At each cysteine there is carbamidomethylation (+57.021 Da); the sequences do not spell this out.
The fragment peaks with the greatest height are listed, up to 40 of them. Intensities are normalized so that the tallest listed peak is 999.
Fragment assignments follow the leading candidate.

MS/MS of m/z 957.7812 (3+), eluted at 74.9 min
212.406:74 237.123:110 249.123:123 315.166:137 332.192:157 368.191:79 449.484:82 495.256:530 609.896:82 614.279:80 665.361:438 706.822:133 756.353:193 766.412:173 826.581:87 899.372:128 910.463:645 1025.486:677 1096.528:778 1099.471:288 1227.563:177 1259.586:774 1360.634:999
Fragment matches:
332.192 y3
495.256 y4
665.361 y6
766.412 y7
910.463 y9
1025.486 y10
1096.528 y11
1259.586 y12
1360.634 y13
249.123 b2
899.372 b7
1227.563 b10
614.279 b10++
706.822 b12++
756.353 b13++
315.166 y3-NH3
Leading candidate: FTDEKDYSLQANVTYADGSTGIYNAK (confidence 99%)
Mods: none
Formula: C126H187N31O46
Precursor mass error: -1.0 ppm
Intensity explained: 88%
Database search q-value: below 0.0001
From protein: tRNA nuclease WapA (wapA, Q07833)
Neutral mass: 2870.322 Da
Order not shown by the fragments: F1-T2, D3-Y7, S8-Q10, A11-N12, G18-S19, G21-I22, N24-K26

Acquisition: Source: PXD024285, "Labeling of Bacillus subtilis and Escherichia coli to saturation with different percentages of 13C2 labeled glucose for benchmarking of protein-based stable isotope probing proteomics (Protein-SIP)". Species listed for the study: Escherichia coli and Bacillus subtilis subsp. subtilis 6051-HGW. The sample: strain: ATCC 6051; material: cells; medium: Bacillus minimal medium with glucose; treatment: glucose-2-13C labeling; dose: 0% 13C2 glucose (natural abundance). Cleavage enzyme: trypsin. Instrument and fragmentation method: Q Exactive Plus, HCD.